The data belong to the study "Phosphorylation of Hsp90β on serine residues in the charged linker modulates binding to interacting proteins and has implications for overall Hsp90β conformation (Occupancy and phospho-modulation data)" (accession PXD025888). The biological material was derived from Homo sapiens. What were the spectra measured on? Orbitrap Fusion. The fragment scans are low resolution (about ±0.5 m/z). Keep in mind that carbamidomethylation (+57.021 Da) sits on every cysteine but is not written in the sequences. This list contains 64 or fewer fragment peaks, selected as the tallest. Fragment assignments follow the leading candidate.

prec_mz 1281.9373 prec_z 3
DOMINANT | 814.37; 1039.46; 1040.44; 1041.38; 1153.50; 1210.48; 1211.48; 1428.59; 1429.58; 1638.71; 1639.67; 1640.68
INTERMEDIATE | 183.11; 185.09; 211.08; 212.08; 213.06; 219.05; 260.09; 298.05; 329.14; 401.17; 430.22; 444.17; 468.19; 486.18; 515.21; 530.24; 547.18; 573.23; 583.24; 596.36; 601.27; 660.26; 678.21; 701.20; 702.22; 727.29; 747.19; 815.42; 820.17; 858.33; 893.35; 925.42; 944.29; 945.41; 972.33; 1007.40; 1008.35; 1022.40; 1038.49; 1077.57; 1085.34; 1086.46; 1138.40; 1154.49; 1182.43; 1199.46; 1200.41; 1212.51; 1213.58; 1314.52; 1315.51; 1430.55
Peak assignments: no ion series assigned
Best hit: unidentified
Precursor neutral mass: 3842.790 Da